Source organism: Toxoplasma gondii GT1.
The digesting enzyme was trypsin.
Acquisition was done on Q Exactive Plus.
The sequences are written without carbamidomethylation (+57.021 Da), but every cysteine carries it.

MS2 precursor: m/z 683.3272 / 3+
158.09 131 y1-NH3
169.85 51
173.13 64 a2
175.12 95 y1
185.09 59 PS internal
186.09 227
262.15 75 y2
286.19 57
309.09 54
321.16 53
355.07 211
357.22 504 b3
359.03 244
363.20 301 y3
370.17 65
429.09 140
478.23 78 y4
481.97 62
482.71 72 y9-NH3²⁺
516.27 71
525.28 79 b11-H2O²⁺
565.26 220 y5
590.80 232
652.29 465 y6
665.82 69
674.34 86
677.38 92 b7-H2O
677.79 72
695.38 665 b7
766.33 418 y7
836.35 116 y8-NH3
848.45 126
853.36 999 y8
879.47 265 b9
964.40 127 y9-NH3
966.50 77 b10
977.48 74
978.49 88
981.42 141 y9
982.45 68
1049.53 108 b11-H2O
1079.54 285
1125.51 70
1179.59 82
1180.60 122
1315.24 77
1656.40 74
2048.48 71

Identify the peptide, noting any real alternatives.
SLRPGPSPSSTQSNSSDTSR, high, 99%